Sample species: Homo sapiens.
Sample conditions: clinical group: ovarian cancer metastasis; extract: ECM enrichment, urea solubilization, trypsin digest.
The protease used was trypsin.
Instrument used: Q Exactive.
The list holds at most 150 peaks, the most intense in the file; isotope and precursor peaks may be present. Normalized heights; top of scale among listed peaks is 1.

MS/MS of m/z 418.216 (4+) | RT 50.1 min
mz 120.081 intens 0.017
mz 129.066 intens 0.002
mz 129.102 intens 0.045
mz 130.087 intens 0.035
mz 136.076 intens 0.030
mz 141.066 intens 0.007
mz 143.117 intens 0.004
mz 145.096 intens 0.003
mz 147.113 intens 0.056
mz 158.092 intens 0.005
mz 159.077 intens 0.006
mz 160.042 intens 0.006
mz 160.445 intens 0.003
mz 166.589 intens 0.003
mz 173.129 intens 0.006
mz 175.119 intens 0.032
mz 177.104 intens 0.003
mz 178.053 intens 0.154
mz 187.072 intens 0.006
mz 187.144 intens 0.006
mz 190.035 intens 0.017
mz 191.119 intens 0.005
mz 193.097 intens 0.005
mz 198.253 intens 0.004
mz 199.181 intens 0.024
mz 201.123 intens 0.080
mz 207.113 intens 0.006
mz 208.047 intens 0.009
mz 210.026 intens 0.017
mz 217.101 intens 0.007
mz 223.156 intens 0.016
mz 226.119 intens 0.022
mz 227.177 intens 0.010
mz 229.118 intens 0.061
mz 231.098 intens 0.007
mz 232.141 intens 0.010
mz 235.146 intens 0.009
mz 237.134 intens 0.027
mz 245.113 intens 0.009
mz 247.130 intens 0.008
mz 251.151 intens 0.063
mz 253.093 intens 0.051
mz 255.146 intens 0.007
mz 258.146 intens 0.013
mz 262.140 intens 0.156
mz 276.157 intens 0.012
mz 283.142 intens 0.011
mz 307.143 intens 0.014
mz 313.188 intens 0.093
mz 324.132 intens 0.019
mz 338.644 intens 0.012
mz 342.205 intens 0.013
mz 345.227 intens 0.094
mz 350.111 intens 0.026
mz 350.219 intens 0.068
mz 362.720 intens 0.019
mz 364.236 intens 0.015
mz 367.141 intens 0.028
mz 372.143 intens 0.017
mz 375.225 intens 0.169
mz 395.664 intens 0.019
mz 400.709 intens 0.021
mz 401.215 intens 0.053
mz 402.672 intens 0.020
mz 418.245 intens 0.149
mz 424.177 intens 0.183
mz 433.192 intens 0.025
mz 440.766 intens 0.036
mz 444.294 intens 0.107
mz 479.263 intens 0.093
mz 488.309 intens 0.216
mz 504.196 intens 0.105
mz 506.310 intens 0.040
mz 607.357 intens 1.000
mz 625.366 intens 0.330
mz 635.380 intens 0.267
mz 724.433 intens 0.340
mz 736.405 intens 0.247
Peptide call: [Carbamyl]-ADHHATNGVVHLIDK
Assignment confidence: 85%
Not ruled out: none
Formula: C71H112N24O23
Theoretical neutral mass: 1668.8332 Da
Cleavages seen: 10 of 14
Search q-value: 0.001
From protein: Transforming growth factor-beta-induced protein ig-h3 (TGFBI, Q15582)
Location: 220-234
Species: Homo sapiens
Observed mass: 1668.835 Da
Stretches of unproven order: A1-H4, A5-T6
Assigned peaks: [(129.102, "y1-H2O"), (130.087, "y1-NH3"), (147.113, "y1"), (199.181, "int LI-CO"), (201.123, "int ID-CO"), (223.156, "int HL-CO"), (227.177, "int LI"), (229.118, "int ID"), (237.134, "int VH"), (245.113, "y2-NH3"), (251.151, "int HL"), (253.093, "int DH"), (262.140, "y2"), (313.188, "y5^2"), (338.644, "b6^2"), (342.205, "int LID"), (350.219, "int VHL"), (362.720, "y6^2"), (364.236, "int HLI"), (375.225, "y3"), (395.664, "b7^2"), (424.177, "b8^2"), (440.766, "y8^2"), (479.263, "int HLID"), (488.309, "y4"), (504.196, "b4"), (607.357, "y5-H2O"), (625.366, "y5"), (724.433, "y6")]